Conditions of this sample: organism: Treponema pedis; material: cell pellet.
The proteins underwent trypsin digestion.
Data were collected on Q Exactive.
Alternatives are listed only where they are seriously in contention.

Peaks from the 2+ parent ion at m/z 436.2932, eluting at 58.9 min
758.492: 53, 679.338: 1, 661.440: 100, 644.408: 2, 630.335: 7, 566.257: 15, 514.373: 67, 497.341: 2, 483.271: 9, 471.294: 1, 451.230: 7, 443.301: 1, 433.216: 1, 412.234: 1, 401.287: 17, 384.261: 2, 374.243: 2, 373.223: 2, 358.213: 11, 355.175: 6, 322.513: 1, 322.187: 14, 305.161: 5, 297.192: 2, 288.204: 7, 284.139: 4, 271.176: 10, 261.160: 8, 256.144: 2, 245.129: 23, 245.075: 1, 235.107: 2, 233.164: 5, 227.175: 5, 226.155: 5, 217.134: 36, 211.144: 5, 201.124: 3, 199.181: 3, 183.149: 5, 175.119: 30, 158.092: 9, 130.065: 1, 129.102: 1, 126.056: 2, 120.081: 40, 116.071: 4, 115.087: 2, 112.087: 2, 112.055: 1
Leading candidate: IPFLILR (95%)
Modified residues: none | Molecular formula: C44H74N10O8 | Explained intensity: 81% | Bond coverage: 6 of 6 | Observed mass: 870.572 Da
Fragment annotation:
imm. R-NH3: 112.087
imm. F: 120.081
y1-NH3: 158.092
y1: 175.119
a2: 183.149
LI-CO internal: 199.181
b2: 211.144
PF-CO internal: 217.134
LI internal: 227.175
FL-CO internal: 233.164
PF internal: 245.129
FL internal: 261.160
y2-NH3: 271.176
y2: 288.204
b3: 358.213
FLI internal: 374.243
y3-NH3: 384.261
y3: 401.287
a4: 443.301
b4: 471.294
y4-NH3: 497.341
y4: 514.373
y5-NH3: 644.408
y5: 661.440
y6: 758.492
Probable second peptide in the scan: KPWAFLDEFR/3 at m/z 436.90, with b2 226.155, y2 322.187, b3 412.234, y3 451.230, b4 483.271, y4 566.257, y5 679.338